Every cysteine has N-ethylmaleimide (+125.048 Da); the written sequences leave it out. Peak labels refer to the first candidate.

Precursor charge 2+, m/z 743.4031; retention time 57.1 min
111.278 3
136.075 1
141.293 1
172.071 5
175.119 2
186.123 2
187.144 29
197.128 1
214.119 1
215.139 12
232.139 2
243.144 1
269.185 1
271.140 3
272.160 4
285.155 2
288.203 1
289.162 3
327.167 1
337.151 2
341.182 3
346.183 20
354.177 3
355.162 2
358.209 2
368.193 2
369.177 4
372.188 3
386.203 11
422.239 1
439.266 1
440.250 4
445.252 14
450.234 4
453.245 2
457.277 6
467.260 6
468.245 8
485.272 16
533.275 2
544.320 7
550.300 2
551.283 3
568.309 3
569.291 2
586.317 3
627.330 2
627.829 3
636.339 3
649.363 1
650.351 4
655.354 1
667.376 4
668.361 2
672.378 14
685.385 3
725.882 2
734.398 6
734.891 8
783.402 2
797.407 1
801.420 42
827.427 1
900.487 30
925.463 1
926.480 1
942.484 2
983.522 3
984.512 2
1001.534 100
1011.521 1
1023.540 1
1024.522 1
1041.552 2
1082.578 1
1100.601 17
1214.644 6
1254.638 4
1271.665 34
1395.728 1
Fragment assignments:
ion	m/z
internal GN	172.071
y1	175.119
internal NV-CO	186.123
a2	187.144
b2-H2O	197.128
internal NV	214.119
b2	215.139
y2	232.139
internal GNV	271.140
b3	272.160
internal LGN	285.155
y3	289.162
y4	346.183
a4	358.209
b4-H2O	368.193
b4-NH3	369.177
internal GNVT	372.188
b4	386.203
y5	445.252
a5	457.277
b5-H2O	467.260
b5-NH3	468.245
b5	485.272
y6	544.320
b6-H2O	568.309
b6-NH3	569.291
b6	586.317
y13-H2O++	627.330
y13-NH3++	627.829
y13++	636.339
y7-NH3	655.354
b7-H2O	667.376
b7-NH3	668.361
y7	672.378
b7	685.385
p-H2O++	734.398
p-NH3++	734.891
y8-H2O	783.402
b8-NH3	797.407
y8	801.420
y9	900.487
b9-NH3	925.463
b9	942.484
y10-H2O	983.522
y10-NH3	984.512
y10	1001.534
b10-H2O	1023.540
b10-NH3	1024.522
b10	1041.552
y11	1100.601
y12	1214.644
y13-NH3	1254.638
y13	1271.665
What it could be:
1. TLGNVTVEQVVGGGR	confident, 99%
Modifications: none; Chemical formula: C62H108N20O22; Mass error: -2.1 ppm; Intensity explained: 90%; Cleavages seen: 13 of 14; Neutral mass: 1484.792 Da; Order taken from the database: T1-L2

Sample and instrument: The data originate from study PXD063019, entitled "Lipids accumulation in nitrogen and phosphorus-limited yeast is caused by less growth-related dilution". The study covers Yarrowia lipolytica and Rhodotorula toruloides. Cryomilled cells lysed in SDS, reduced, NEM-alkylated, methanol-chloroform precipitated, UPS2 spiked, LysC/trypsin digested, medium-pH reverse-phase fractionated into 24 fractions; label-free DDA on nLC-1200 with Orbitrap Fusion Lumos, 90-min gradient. Experimental condition: strain: IFO0880; material: cells; method: label-free data-dependent acquisition, Orbitrap Fusion Lumos. The sample was digested using trypsin. Fragmentation was carried out by HCD.